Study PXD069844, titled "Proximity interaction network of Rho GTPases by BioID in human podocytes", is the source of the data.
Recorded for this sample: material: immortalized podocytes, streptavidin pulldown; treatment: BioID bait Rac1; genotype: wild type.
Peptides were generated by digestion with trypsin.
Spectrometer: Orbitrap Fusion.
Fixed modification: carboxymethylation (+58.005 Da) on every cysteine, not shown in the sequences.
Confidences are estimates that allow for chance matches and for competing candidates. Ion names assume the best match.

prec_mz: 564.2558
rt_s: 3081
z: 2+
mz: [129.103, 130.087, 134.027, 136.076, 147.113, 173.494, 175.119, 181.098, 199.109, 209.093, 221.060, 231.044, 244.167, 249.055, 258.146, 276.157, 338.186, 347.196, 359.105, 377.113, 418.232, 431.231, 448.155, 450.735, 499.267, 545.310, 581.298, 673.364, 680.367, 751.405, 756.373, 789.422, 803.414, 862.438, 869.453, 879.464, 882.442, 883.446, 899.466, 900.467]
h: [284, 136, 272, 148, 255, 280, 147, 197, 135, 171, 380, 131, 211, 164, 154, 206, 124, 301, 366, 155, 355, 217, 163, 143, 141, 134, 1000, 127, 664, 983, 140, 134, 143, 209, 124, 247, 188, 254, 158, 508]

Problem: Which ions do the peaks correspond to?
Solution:
y_5 581.30
y_7 751.41
y_6 680.37
a_2 221.06
b_3-H2O 359.11
y_4 418.23
y_3 347.20
y_1-H2O 129.10
a_1 134.03
y_1 147.11
y_8 879.46
y_8-H2O++ 431.23
y_8-NH3 862.44
y_2 276.16
b_2 249.06
b_4 448.16
b_3 377.11
y_2-H2O 258.15
immonium Y 136.08
y_1-NH3 130.09
b_2-H2O 231.04

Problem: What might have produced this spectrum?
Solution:
  CSQAVYAAEK 99%

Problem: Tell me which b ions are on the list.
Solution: b2, b3 and b4.

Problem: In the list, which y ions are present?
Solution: y1, y2, y3, y4, y5, y6, y7 and y8.

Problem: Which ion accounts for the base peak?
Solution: The peak at m/z 581.298 is y_5: the last 5 residues (YAAEK), charge 1+.